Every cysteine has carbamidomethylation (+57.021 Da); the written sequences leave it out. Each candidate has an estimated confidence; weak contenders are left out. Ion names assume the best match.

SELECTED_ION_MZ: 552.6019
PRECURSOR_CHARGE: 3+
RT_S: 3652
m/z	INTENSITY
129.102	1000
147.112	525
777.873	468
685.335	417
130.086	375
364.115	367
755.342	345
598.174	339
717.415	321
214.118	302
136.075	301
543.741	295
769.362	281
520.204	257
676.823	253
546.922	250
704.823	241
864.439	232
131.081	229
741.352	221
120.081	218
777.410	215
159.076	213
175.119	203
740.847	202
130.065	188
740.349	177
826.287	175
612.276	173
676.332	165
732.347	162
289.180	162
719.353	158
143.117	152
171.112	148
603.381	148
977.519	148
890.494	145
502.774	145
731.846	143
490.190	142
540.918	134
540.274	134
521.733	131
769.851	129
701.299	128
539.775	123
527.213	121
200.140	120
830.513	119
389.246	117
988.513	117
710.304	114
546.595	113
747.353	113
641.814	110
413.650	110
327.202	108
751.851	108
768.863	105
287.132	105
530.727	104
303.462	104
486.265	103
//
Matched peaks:
- y(1) +K, 147.112
- y(3) +NK, 389.246
- y(5) +TL, 603.381
- y(6) +N, 717.415
- y(7) +L, 830.513
- y(11)^2, 641.814
- y(12)^2 +S, 685.335
- y(14)^2 +GQ, 777.873
- b(2) +TG, 159.076
- b(3) +Q, 287.132
- b(6) +SAD(ca), 598.174
- b(8) +EV, 826.287
- b(14)^2, 755.342
- y(1)-H2O, 129.102
- y(1)-NH3, 130.086
- y(12)-H2O^2, 676.332
- y(12)-NH3^2, 676.823
- y(13)-H2O^2, 740.349
- y(13)-NH3^2, 740.847
- y(14)-H2O^2, 768.863
- y(14)-NH3^2, 769.362
- a(2), 131.081
- prec-H2O^3, 546.595
- prec-NH3^3, 546.922
- int(VLN), 327.202
- y(13)-NH3^2 13C, 741.352
Rank 1: TGQSADEVLNTLNKK with a calcium ion in place of two protons (+37.947 Da); the site is not settled
Posterior probability: 90%
Protein match: Acetate kinase (ackA, A0ABN3ZCA5); Position in protein: 255-269; Neutral mass: 1654.784 Da

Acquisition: Source organism: Bacillus atrophaeus ATCC 9372. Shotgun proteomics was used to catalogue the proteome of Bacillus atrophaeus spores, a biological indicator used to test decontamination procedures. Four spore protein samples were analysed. The sample: strain: ATCC 9372; material: spores; extract: SDS-PAGE single band, trypsin digest. Proteins were subjected to digestion with trypsin. The mass spectrometer used for acquisition was Q Exactive HF.